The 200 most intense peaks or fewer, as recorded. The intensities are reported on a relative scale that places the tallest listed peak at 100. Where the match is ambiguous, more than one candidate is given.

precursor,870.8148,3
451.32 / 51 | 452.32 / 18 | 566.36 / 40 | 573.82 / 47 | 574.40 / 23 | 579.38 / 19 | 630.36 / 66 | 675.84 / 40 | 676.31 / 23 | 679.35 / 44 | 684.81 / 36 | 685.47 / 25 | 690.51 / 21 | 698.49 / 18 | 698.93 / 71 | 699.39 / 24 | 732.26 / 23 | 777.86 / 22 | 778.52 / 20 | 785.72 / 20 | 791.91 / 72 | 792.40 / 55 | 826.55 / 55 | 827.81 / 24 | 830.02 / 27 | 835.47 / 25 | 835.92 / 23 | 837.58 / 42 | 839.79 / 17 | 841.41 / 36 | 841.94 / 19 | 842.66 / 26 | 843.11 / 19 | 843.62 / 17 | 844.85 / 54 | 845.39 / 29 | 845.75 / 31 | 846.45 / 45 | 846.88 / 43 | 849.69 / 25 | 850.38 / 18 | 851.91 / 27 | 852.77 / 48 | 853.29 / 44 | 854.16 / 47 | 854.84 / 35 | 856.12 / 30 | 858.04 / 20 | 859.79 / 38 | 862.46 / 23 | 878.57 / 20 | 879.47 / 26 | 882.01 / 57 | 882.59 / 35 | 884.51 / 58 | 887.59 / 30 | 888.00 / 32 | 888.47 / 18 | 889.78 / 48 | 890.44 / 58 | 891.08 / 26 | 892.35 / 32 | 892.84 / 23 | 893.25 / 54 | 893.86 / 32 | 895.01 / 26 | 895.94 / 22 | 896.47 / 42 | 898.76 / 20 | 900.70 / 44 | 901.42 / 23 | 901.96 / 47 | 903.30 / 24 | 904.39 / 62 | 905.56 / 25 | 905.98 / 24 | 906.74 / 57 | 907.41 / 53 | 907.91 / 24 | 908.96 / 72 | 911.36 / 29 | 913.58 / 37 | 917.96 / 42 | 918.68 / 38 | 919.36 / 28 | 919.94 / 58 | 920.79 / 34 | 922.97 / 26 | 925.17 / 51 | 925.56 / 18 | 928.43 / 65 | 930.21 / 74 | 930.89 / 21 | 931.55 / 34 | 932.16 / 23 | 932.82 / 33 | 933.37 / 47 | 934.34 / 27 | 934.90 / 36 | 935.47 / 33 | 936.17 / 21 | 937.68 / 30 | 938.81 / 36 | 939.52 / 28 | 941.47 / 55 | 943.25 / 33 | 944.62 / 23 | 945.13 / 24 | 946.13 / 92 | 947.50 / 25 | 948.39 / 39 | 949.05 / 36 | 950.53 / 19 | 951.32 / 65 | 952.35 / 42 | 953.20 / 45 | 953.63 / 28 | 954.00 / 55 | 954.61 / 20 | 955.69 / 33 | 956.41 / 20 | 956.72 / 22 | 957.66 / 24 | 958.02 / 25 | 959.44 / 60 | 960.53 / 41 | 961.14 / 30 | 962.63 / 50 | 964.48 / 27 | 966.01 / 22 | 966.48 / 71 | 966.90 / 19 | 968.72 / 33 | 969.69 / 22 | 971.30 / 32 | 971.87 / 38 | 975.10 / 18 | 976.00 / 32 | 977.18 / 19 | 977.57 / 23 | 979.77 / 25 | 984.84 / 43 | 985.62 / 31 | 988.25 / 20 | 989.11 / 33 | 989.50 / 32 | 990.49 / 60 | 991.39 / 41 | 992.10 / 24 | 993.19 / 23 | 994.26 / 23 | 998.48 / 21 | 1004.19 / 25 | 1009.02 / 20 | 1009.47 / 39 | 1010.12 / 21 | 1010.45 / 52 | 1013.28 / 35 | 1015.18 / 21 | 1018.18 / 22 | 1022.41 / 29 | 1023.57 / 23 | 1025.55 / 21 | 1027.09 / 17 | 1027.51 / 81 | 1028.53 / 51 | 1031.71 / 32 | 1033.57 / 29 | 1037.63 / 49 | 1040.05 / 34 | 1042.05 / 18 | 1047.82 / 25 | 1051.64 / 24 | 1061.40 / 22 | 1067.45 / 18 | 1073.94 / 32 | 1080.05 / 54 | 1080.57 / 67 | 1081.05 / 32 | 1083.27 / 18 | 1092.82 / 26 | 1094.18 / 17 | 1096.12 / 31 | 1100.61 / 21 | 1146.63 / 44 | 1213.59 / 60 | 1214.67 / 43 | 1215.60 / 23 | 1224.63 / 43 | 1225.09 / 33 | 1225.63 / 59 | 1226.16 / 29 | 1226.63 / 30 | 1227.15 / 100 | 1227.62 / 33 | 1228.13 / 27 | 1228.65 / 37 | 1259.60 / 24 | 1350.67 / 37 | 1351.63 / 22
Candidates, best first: {"(+304.21)-YQATQLHLHWSNFLDK(+304.21) isolated at M+1": "99%"}
Theoretical neutral mass: 2608.4047 Da
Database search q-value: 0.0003
Marked peaks:
451.32  y1
566.36  y2
679.35  y3
826.55  y4
1027.51  y6
1213.59  y7
1350.67  y8
675.84  y8(2+)
896.47  b5
1009.47  b6
1146.63  b7
1259.60  b8
630.36  b8(2+)
698.93  b9(2+)
791.91  b10(2+)
835.47  b11(2+)
966.01  b13(2+)
1080.05  b15(2+)
452.32  y1 isotope
1028.53  y6 isotope
1214.67  y7 isotope
1351.63  y8 isotope

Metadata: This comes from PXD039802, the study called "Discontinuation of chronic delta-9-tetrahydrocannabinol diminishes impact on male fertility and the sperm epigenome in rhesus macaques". Sample from Macaca mulatta. Recorded for this sample: run type: fraction series; material: seminal fluid; mixed conditions: pre-THC, moderate THC, heavy THC and post-discontinuation samples plus pooled reference. For digestion, trypsin was used. MS used: Orbitrap Fusion. Fragment tolerance: 0.5 m/z.